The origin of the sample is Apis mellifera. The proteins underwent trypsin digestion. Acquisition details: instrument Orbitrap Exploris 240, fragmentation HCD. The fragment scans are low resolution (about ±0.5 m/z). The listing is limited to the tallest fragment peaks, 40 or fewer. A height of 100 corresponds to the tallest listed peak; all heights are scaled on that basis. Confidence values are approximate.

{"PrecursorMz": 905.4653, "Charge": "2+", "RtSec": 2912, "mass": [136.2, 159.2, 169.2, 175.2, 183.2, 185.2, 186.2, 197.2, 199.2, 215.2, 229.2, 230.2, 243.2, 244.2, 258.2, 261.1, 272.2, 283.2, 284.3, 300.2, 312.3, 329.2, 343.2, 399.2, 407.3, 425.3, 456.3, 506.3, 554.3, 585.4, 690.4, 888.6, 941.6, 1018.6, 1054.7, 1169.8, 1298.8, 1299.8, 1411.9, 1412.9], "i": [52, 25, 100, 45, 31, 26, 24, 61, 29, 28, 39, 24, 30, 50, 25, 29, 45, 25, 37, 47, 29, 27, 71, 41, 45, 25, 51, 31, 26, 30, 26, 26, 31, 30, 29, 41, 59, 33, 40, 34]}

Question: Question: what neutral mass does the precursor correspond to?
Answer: From (m/z − 1.00728) × 2 we get 1808.916 Da.

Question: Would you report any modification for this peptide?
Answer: The answer is no.

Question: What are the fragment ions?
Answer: 175.2 -> y_1 or a_2 | 185.2 -> b_2-H2O | 272.2 -> y_2 or a_3 | 283.2 -> b_3-NH3 | 300.2 -> b_3 | 343.2 -> y_3 | 399.2 -> b_4 | 456.3 -> y_4 | 585.4 -> y_5 | 941.6 -> y_8 | 1054.7 -> y_9 | 1169.8 -> y_10 | 1298.8 -> y_11 | 1299.8 -> y_11+i | 1411.9 -> y_12 | 1412.9 -> y_12+i

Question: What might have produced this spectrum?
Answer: SDPVLEDLNIEELAPR (prob. 99%)

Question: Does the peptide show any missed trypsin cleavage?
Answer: None present.

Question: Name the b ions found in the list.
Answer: b3 and b4.

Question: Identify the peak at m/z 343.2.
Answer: What appears at m/z 343.2 is y_3, namely the last 3 residues (APR), charge 1+.